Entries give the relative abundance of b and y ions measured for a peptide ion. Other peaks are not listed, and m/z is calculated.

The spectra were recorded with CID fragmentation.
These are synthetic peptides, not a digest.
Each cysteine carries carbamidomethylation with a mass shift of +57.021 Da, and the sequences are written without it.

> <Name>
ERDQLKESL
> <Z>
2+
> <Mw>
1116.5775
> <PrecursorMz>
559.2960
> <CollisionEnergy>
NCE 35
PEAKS
219.134 <0.150> y2
286.151 <0.080> b2
348.177 <0.080> y3
385.711 <0.100> b6++
401.178 <0.340> b3
450.233 <0.900> b7++
476.271 <0.330> y4
493.749 <0.830> b8++
494.775 <0.570> y8++
529.237 <0.140> b4
589.356 <0.060> y5
642.321 <0.710> b5
717.414 <0.150> y6
770.416 <1.000> b6
832.441 <0.070> y7
899.458 <0.200> b7
$$$$

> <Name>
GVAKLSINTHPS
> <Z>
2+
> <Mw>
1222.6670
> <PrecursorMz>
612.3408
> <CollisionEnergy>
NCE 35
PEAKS
203.103 <0.274> y2
228.134 <0.055> b3
340.162 <0.082> y3
356.229 <0.219> b4
378.188 <0.014> y7++
441.209 <0.137> y4
469.313 <0.397> b5
498.777 <0.315> y9++
511.293 <0.630> b10++
534.296 <0.356> y10++
555.252 <0.438> y5
556.345 <0.192> b6
559.819 <0.205> b11++
583.830 <0.370> y11++
668.336 <0.219> y6
669.429 <0.192> b7
755.368 <0.863> y7
783.472 <0.082> b8
868.452 <0.918> y8
884.520 <0.205> b9
996.547 <0.110> y9
1021.579 <1.000> b10
1067.584 <0.068> y10
$$$$

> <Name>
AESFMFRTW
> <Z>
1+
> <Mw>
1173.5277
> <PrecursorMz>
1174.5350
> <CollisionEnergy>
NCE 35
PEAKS
435.187 <0.020> b4
566.228 <0.040> b5
609.314 <0.020> y4
713.296 <0.020> b6
740.355 <0.030> y5
869.397 <0.240> b7
887.423 <0.130> y6
970.445 <0.150> b8
974.455 <1.000> y7
$$$$

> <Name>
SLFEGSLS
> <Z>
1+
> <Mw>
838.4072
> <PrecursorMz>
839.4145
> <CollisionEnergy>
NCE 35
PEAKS
348.192 <0.030> b3
477.234 <0.090> b4
492.230 <0.134> y5
534.256 <0.090> b5
621.288 <0.313> b6
639.298 <0.239> y6
734.372 <1.000> b7
$$$$

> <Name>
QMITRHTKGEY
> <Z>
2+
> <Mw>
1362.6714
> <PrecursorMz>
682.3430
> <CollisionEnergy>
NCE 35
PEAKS
373.190 <0.067> b3
434.727 <0.067> b7++
496.240 <0.333> y4
498.774 <0.467> b8++
527.285 <0.133> b9++
552.793 <0.233> y9++
591.806 <1.000> b10++
597.288 <0.167> y5
618.314 <0.100> y10++
630.339 <0.200> b5
734.347 <0.133> y6
767.398 <0.267> b6
868.446 <0.200> b7
890.448 <0.133> y7
991.496 <0.233> y8
996.541 <0.067> b8
1104.580 <0.167> y9
$$$$

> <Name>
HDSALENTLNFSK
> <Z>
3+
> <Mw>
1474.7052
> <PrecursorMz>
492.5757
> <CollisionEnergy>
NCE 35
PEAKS
147.113 <0.059> y1
234.145 <0.177> y2
253.093 <0.059> b2
262.627 <0.118> b5++
304.674 <0.059> y5++
327.148 <0.441> b6++
355.198 <0.088> y6++
381.213 <0.177> y3
384.170 <0.118> b7++
411.162 <0.588> b4
412.219 <0.500> y7++
434.693 <0.971> b8++
476.740 <0.206> y8++
495.256 <0.177> y4
524.246 <1.000> b5
548.257 <0.088> b10++
568.801 <0.029> y10++
608.340 <0.824> y5
612.317 <0.206> y11++
621.791 <0.294> b11++
653.289 <0.676> b6
665.307 <0.294> b12++
709.388 <0.206> y6
767.332 <0.294> b7
823.431 <0.206> y7
868.380 <0.088> b8
$$$$

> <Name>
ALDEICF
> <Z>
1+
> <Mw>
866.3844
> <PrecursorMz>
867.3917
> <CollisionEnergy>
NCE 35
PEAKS
300.155 <0.110> b3
326.117 <0.230> y2
429.198 <0.520> b4
439.201 <0.120> y3
542.282 <1.000> b5
568.244 <0.030> y4
683.271 <0.110> y5
702.313 <0.900> b6
$$$$

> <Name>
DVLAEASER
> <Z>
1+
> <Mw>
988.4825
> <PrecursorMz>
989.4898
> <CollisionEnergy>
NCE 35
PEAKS
328.187 <0.020> b3
399.224 <0.020> b4
462.231 <0.200> y4
528.266 <0.030> b5
591.273 <0.020> y5
599.304 <0.040> b6
662.310 <0.030> y6
686.336 <0.010> b7
775.394 <0.030> y7
874.463 <1.000> y8
$$$$